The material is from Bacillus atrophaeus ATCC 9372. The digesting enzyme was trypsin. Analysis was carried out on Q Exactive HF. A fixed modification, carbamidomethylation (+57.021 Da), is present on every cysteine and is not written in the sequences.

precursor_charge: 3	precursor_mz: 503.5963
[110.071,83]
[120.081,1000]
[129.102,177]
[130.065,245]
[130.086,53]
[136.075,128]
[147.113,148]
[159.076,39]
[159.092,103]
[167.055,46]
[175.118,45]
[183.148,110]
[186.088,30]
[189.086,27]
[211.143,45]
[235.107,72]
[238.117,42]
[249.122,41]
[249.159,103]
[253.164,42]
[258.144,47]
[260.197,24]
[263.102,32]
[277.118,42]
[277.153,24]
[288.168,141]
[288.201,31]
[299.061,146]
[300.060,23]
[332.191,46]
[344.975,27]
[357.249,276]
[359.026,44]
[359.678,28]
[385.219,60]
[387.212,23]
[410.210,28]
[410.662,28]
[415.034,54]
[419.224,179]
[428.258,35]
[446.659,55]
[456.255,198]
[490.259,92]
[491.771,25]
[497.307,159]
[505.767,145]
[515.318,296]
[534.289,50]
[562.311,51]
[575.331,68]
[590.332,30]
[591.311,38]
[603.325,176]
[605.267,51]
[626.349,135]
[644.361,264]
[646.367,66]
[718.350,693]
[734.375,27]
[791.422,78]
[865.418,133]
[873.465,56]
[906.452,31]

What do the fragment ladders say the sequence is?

The precursor, m/z 503.5963 with charge state 3+, has neutral mass 1507.767 Da.

We read the y series from the C-terminus, starting from water plus a proton (19.018):
y1 147.113: +128.095 = K
y2 260.197: +113.084 = L/I
y3 357.249: +97.052 = P
y5 515.318: +158.069 = a gap consistent with A + S, or G + T
y6 644.361: +129.043 = E
y7 791.422: +147.061 = F
y8 906.452: +115.030 = D
What remains between the final y ion and the whole peptide (MH+)? 602.32 = a gap of unknown composition

b ladder, read from the N-terminal end, beginning with a proton (1.007):
b? 385.219: +384.212 = a gap of unknown composition
b? 456.255: +71.036 = A
b? 603.325: +147.070 = F
b? 718.350: +115.025 = D
b? 865.418: +147.068 = F

So far the sequence reads [384.212 Da]AFDFE[158.069 Da]PLK, with masses in place of the unread parts. L stands for leucine or isoleucine, which have the same mass.

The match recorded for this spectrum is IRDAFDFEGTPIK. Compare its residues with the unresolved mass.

- IRD: calculated 384.212, observed 384.212
- GT: calculated 158.069, observed 158.069
The whole peptide comes to 1507.767 Da, against 1507.767 measured.

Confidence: 0.99
Annotated peaks: immonium F at 120.081, y1-H2O at 129.102, y1-NH3 at 130.086, y1 at 147.113, internal-GT at 159.076, internal-PI-CO at 183.148, internal-PI at 211.143, internal-FD-CO at 235.107, internal-FE-CO at 249.122, y5-H2O++ at 249.159, b2-NH3 at 253.164, y2 at 260.197, internal-FD at 263.102, internal-FE at 277.118, y3 at 357.249, b6++ at 359.678, b3 at 385.219, y7-H2O++ at 387.212, a4 at 428.258, b4 at 456.255, y5-H2O at 497.307, y5 at 515.318, a5 at 575.331, b5 at 603.325, y6-H2O at 626.349, y6 at 644.361, b6 at 718.350, y7 at 791.422, b7 at 865.418, y8 at 906.452